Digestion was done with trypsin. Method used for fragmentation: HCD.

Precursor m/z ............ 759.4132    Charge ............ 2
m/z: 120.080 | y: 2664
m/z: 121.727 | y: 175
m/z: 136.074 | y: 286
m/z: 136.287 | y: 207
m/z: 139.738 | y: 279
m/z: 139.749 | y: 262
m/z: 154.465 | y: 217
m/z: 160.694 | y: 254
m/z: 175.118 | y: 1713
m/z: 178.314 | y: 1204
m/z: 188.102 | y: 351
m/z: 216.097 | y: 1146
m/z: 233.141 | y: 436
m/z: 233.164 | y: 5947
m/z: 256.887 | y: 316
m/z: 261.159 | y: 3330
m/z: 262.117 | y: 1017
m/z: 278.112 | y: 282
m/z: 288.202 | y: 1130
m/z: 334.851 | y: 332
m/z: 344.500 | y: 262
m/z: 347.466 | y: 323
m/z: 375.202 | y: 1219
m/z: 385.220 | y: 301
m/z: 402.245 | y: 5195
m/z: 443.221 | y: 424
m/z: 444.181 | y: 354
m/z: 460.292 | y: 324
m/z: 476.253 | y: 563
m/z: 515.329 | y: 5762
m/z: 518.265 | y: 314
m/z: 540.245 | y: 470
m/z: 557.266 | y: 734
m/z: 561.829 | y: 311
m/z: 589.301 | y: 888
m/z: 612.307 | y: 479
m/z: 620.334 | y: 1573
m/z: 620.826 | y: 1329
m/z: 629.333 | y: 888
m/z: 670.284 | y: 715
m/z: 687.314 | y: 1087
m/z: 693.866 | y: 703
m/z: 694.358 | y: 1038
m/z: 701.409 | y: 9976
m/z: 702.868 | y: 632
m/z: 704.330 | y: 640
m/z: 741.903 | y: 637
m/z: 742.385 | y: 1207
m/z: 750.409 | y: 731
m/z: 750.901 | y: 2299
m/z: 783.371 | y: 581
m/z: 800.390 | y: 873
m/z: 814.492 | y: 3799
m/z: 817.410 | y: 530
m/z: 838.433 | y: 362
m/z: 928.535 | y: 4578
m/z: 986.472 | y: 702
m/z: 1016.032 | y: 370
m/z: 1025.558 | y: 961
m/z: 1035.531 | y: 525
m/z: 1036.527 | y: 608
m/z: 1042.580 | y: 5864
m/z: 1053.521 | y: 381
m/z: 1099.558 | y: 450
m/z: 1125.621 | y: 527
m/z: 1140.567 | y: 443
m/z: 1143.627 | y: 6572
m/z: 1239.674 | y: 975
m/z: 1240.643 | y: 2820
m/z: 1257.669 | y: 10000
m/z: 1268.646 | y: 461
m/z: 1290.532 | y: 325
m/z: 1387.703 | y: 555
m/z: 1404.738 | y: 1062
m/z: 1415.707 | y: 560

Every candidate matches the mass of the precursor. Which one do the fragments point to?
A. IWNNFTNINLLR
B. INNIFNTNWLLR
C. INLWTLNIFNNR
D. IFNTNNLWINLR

D, peptide IFNTNNLWINLR.

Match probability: 99%
Marked peaks:
1257.669,y10
701.409,y5
1143.627,y9
233.164,a2
1042.580,y8
515.329,y4
402.245,y3
928.535,y7
814.492,y6
261.159,b2
1240.643,y10-NH3
120.080,immonium F
750.901,precursor-NH3²⁺
175.118,y1
620.334,y10-H2O²⁺
620.826,y10-NH3²⁺
375.202,b3
216.097,NT internal
288.202,y2
687.314,b6-NH3
1404.738,y11
694.358,y11-NH3²⁺
262.117,FN internal
1025.558,y8-NH3
629.333,y10²⁺
800.390,b7-NH3
750.409,precursor-H2O²⁺
693.866,y11-H2O²⁺
986.472,b8-NH3
704.330,b6
702.868,y11²⁺
476.253,b4
1387.703,y11-NH3
817.410,b7
1125.621,y9-H2O
1099.558,b9-NH3
443.221,TNNL internal
444.181,NTNN internal
188.102,NT-CO internal
385.220,y3-NH3